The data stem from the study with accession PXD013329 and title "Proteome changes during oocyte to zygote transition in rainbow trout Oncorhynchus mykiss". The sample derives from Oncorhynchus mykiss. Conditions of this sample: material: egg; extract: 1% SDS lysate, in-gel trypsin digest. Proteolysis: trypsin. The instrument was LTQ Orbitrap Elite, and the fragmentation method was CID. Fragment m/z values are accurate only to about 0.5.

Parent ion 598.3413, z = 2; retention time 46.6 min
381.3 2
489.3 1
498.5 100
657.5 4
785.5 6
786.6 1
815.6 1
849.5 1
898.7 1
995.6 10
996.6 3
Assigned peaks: 498.5 y8++; 995.6 y8; 785.5 y6; 657.5 y5; 996.6 y8 M+1; 381.3 y3; 786.6 y6 M+1; 815.6 b7
Candidate: SIPIKFEYAK 99%
Formula: C58H90N12O15
Calculated mass: 1194.6649 Da
Backbone bonds with an ion: 4 of 9
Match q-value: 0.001
Precursor neutral mass: 1194.668 Da
Termini: one end was not made by the enzyme
Residues the ladder does not order: S1-I2, P3-I4, F6-E7, Y8-K10